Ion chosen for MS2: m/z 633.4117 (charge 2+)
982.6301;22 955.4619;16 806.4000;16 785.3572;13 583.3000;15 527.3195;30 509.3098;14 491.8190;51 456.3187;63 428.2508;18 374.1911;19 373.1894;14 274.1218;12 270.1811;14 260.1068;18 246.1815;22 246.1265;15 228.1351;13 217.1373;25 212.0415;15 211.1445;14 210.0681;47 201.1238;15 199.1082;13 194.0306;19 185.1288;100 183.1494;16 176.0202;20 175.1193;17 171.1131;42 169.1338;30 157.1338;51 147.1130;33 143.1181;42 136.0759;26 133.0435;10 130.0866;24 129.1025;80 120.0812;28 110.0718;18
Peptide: LAVPTTKVPIVK
Assignment confidence: 90%
Chemical formula: C60H108N14O15 | Calculated mass: 1264.8119 Da | Precursor mass error: -2.4 ppm | Residues the ladder does not order: L1-A2, P4-V8, P9-I10
Fragment assignments: 129.1025 is y1-H2O | 130.0866 is y1-NH3 | 147.1130 is y1 | 157.1338 is a2 | 185.1288 is b2 | 246.1815 is y2 | 428.2508 is internal-PTTK | 456.3187 is y4 | 491.8190 is y9++ | 527.3195 is internal-PTTKV | 982.6301 is y9

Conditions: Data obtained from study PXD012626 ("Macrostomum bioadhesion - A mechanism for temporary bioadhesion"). Species of origin: Macrostomum lignano. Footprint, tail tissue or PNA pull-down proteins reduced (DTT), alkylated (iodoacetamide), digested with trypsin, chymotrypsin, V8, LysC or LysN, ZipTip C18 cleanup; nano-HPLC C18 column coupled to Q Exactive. Conditions of this sample: strain: DV1. Protease used: trypsin. MS instrument: Q Exactive | fragmentation: HCD.